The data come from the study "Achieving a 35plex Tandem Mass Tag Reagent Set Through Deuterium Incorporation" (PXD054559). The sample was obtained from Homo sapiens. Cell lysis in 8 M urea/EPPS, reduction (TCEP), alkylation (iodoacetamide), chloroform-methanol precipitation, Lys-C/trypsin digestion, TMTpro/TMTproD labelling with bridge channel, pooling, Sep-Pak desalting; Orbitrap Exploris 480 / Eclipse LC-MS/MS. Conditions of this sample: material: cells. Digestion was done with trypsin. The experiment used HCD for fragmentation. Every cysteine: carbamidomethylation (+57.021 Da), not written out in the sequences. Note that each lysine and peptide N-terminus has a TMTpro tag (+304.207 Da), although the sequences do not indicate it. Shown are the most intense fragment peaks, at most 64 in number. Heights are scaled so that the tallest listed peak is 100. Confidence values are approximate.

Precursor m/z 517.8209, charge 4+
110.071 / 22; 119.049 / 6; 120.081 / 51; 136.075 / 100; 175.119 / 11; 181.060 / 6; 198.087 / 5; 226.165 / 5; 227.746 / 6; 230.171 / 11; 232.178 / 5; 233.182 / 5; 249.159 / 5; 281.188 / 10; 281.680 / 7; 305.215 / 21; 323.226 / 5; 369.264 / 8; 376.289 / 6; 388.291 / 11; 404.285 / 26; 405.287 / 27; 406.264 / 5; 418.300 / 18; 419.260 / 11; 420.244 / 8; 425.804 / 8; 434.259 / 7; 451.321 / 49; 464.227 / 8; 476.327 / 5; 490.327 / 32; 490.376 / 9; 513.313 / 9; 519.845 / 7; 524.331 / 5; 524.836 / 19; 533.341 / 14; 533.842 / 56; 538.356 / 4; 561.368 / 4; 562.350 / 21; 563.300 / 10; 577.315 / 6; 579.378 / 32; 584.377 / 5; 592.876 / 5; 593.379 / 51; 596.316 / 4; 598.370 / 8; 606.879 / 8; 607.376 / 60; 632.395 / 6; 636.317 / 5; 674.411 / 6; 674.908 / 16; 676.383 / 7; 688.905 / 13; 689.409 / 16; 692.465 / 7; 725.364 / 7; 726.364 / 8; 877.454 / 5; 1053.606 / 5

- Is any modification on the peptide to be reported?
  No, there is none to report.

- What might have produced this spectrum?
  KLESFYIQK
How sure: 0.99
Lower-ranked matches: none

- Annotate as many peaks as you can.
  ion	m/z
imm. Y	136.075
b5++	607.376
b4++	533.842
imm. F	120.081
y1+	451.321
y2+	579.378
b3++	490.327
y2-NH3+	562.350
cleaved tag	305.215
b4-H2O++	524.836
b6++ isotope	689.409
b6++	688.905
precursor-H2O++++	513.313
b5-H2O++	598.370
b1++	369.264
b2++	425.804
y3+	692.465
y2-NH3++	281.680
y1++	226.165
y2-H2O+	561.368

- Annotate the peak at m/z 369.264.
  m/z 369.264 is due to b1++, that is, the first residue (K), charge 2+.

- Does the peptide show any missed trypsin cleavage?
  The missed-cleavage count is 1, with no cut after K1.

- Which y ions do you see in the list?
  y1, y2 and y3.

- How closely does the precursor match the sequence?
  We calculate m/z 517.8210, so the error is -0.2 ppm.